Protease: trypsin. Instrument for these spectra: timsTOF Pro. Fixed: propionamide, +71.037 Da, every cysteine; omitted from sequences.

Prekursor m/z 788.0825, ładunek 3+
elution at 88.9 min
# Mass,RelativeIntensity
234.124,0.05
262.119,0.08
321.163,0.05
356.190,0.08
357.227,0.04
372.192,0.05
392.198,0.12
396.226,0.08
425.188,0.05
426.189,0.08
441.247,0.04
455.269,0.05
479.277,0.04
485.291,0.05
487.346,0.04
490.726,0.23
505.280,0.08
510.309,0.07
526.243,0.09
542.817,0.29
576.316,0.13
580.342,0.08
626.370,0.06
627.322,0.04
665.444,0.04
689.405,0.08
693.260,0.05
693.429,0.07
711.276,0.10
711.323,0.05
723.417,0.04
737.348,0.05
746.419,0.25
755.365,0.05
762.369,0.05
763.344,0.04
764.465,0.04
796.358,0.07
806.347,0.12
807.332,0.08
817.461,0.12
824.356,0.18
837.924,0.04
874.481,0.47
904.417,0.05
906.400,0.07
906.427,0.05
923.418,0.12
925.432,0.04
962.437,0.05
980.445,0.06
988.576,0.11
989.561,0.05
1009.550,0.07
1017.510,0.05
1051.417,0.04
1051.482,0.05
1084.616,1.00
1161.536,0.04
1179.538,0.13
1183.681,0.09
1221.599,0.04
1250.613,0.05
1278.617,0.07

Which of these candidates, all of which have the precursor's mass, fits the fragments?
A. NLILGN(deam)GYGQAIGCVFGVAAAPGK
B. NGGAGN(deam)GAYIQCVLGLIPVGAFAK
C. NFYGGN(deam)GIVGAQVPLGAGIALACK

Answer: C
Series b and y, matched ions: 1 for A, 1 for B and 20 for C.

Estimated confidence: good
Fragment annotation: [(234.124, "a2+"), (262.119, "b2+"), (321.163, "y2+"), (356.190, "internal VGAQ"), (392.198, "y3+"), (396.226, "internal AQVP"), (425.188, "b3+"), (505.280, "y4+"), (542.817, "y11++"), (576.316, "y5+"), (689.405, "y6+"), (693.260, "b7-H2O+"), (711.276, "b7+"), (746.419, "y7+"), (796.358, "a8+"), (806.347, "b8-H2O+"), (807.332, "b8-NH3+"), (817.461, "y8+"), (824.356, "b8+"), (874.481, "y9+"), (906.400, "b9-NH3+"), (923.418, "b9+"), (962.437, "b10-H2O+"), (980.445, "b10+"), (1051.482, "b11+"), (1084.616, "y11+"), (1161.536, "b12-H2O+"), (1179.538, "b12+"), (1183.681, "y12+"), (1250.613, "a13+"), (1278.617, "b13+")]